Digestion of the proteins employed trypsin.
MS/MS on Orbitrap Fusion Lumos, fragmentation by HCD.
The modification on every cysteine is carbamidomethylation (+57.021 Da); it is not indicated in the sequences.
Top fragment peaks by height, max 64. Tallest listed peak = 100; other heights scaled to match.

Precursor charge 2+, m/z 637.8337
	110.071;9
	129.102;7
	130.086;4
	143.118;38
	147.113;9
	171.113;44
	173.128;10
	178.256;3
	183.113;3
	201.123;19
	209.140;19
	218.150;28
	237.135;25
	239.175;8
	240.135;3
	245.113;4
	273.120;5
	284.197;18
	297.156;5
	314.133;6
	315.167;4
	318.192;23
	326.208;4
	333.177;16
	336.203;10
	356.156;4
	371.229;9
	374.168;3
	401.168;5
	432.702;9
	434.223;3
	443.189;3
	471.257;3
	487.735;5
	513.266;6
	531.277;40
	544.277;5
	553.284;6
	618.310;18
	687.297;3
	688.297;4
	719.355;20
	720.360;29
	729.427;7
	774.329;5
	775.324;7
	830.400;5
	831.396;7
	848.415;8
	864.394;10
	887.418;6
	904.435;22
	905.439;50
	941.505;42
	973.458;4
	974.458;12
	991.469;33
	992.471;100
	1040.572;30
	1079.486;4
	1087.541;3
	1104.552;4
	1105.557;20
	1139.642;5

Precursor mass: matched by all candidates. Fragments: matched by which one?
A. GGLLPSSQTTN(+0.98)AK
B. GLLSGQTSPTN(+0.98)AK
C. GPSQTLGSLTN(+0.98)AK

B, i.e. GLLSGQTSPTN(+0.98)AK. Matched fragment ions of the b and y series: 4 for A, 13 for B and 4 for C.

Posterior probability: 0.99
Annotation: y(1) (147.113); y(2) (218.150); y(3) (333.177); y(4) (434.223); y(5) (531.277); y(6) (618.310); y(7) (719.355); y(9) (904.435); y(10) (991.469); y(11) (1104.552); b(2) (171.113); b(3) (284.197); b(4) (371.229); y(1)-H2O (129.102); y(1)-NH3 (130.086); y(2)-NH3 (201.123); y(3)-H2O (315.167); y(5)-H2O (513.266); y(9)-NH3 (887.418); y(10)-H2O (973.458); a(2) (143.118); internal SGQ (273.120); internal PTN(+0.98) (314.133); internal SGQT (374.168); internal SPTN(+0.98) (401.168)